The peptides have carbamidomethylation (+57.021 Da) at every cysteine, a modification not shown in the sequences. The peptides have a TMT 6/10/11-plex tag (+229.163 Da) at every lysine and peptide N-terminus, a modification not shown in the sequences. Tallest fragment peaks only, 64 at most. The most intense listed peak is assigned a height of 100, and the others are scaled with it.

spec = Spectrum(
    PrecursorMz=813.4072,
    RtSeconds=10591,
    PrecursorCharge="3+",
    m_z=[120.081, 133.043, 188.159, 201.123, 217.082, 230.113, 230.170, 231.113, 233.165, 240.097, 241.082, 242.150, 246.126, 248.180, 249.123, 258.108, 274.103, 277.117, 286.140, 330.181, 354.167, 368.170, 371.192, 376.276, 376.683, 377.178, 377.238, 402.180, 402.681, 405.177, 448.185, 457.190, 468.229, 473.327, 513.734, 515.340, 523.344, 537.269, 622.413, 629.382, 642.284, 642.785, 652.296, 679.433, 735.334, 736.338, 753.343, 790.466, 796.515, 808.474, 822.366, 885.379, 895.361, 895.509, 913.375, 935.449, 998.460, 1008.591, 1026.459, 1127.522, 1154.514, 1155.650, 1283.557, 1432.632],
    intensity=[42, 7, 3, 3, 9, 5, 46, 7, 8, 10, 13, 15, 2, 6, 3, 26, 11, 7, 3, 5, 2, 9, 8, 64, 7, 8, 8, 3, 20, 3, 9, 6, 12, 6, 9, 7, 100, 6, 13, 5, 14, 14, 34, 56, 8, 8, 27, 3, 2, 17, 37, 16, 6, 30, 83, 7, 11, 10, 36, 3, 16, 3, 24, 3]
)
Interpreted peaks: 376.276 -> y1; 523.344 -> y2; 622.413 -> y3; 679.433 -> y4; 808.474 -> y5; 895.509 -> y6; 1008.591 -> y7; 1155.650 -> y8; 377.238 -> b1; 537.269 -> b2; 652.296 -> b3; 753.343 -> b4; 913.375 -> b5; 1026.459 -> b6; 1154.514 -> b7; 1283.557 -> b8; 790.466 -> y5-H2O; 735.334 -> b4-H2O; 895.361 -> b5-H2O; 885.379 -> a5; 998.460 -> a6; 201.123 -> internal LS; 217.082 -> internal DT; 230.113 -> internal QE-CO; 240.097 -> internal QE-H2O; 242.150 -> internal LQ; 249.123 -> internal EF-CO; 258.108 -> internal QE; 274.103 -> internal SEG; 277.117 -> internal EF; 286.140 -> internal EGV; 371.192 -> internal LQE; 402.180 -> internal CLQ; 405.177 -> internal QEF; 120.081 -> Imm-F; 133.043 -> Imm-C(cam); 230.170 -> whole tag
Call: FCDTCLQEFLSEGVFK
Conf.: 99%
Not ruled out: none found
Mods: only the fixed ones | Monoisotopic mass: 2437.2064 Da | Precursor error: -2.7 ppm | Explained intensity: 77% | Bond coverage: 15 of 15 | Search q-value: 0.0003 | Protein match: TNF receptor-associated factor 4 (TRAF4, Q9BUZ4) | Residues: 38-53 | Taxon: Homo sapiens | Measured neutral mass: 2437.200 Da | Order not shown by the fragments: none

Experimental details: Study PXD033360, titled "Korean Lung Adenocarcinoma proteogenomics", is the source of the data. The biological material was derived from Homo sapiens. Digestion protease: trypsin. Acquisition: HCD on Q Exactive.